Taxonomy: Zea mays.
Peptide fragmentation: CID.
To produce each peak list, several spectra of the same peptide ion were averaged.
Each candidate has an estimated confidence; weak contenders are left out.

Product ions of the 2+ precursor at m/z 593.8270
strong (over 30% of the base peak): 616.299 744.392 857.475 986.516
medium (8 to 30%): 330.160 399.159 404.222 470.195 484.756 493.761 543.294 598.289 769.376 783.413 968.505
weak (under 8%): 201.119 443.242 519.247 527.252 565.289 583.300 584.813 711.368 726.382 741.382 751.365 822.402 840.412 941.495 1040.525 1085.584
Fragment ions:
- 201.12: b2
- 330.16: b3
- 399.16: internal PDW
- 404.22: y3
- 443.24: b4
- 470.20: internal PDWA
- 484.76: y8-H2O(2+)
- 493.76: y8(2+)
- 519.25: y4
- 527.25: internal KPDW
- 543.29: y9(2+)
- 584.81: p-H2O(2+)
- 598.29: y5-H2O
- 616.30: y5
- 726.38: y6-H2O
- 744.39: y6
- 783.41: b7
- 857.48: y7
- 968.51: y8-H2O
- 986.52: y8
- 1040.53: b9
- 1085.58: y9
Candidate: TVELKPDWAK
How sure: confident, 99%
Modifications: none
Monoisotopic mass: 1185.6394 Da
Share of listed intensity explained: 91%
Bonds covered: 8 of 9
Order not shown by the fragments: W8-A9